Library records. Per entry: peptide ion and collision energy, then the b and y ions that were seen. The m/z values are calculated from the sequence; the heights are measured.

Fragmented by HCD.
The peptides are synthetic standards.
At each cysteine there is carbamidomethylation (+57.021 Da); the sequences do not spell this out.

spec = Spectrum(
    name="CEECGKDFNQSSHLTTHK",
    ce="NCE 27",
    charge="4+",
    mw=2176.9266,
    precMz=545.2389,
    masses=[147.113, 284.172, 290.081, 368.709, 412.225, 419.123, 433.886, 440.152, 455.741, 472.229, 486.267, 519.770, 527.202, 533.934, 564.896, 570.708, 576.791, 579.154, 587.278, 598.579, 599.351, 630.292, 634.737, 636.175, 650.326, 673.306, 677.948, 707.839, 736.410, 764.270, 790.299, 800.397, 823.442, 879.297, 897.365, 910.474, 947.888, 1026.366],
    heights=[18.4, 4.2, 35.8, 11.4, 5.6, 14.4, 3.1, 8.4, 9.5, 3.2, 18.2, 8.3, 14.4, 29.5, 4.6, 3.4, 18.2, 2.5, 50.6, 2.1, 18.4, 100.0, 3.1, 2.8, 13.9, 37.3, 12.2, 30.9, 6.9, 2.4, 6.1, 7.1, 4.8, 4.6, 2.2, 4.4, 8.3, 2.4],
    annotation=["y1", "y2", "b2", "y6++", "y7++", "b3", "y11+++", "b7++", "y8++", "y12+++", "y4", "y9++", "b13+++", "y14+++", "b14+++", "b9++", "y10++", "b4", "y15+++", "b15+++", "y5", "y16+++", "b10++", "b5", "y11++", "y17+++", "b17+++", "y12++", "y6", "b6", "b13++", "y14++", "y7", "b7", "b15++", "y8", "b16++", "b8"]
)

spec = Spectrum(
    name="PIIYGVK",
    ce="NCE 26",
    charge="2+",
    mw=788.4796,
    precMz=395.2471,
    masses=[147.113, 211.144, 303.203, 324.228, 466.266, 544.313, 579.350, 692.434],
    heights=[31.6, 44.6, 9.5, 4.6, 26.2, 13.6, 100.0, 49.6],
    annotation=["y1", "b2", "y3", "b3", "y4", "b5", "y5", "y6"]
)

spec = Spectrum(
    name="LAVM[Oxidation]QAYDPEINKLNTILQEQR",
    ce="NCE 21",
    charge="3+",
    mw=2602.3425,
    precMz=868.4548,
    masses=[175.119, 185.128, 284.197, 303.178, 431.232, 501.272, 557.814, 559.291, 560.279, 621.862, 630.328, 673.363, 678.883, 735.425, 745.371, 786.447, 793.391, 801.913, 848.473, 858.935, 887.495, 905.987, 908.418, 966.001, 987.518, 1001.537, 1022.543, 1023.037, 1086.572, 1087.066, 1114.621, 1134.514, 1151.093, 1160.584, 1210.118, 1245.636, 1247.598, 1361.641, 1695.939],
    heights=[2.0, 10.9, 12.7, 4.9, 24.2, 0.9, 1.1, 14.4, 11.8, 4.4, 26.8, 14.0, 12.2, 5.6, 2.1, 8.4, 14.8, 10.3, 100.0, 7.9, 9.9, 37.4, 29.0, 3.4, 77.1, 14.7, 2.3, 49.3, 2.1, 46.1, 6.4, 2.9, 1.9, 27.1, 7.0, 1.7, 3.4, 1.3, 1.5],
    annotation=["y1", "b2", "b3", "y2", "b4", "y8++", "y9++", "b5", "y4", "y10++", "b6", "y5", "y11++", "y12++", "b13++", "y6", "b7", "b14++", "y14++", "b15++", "y7", "y15++", "b8", "b17++", "y16++", "y8", "b18++", "y17++", "b19++", "y18++", "y9", "b10", "b20++", "y19++", "y20++", "y21++", "b11", "b12", "y14"]
)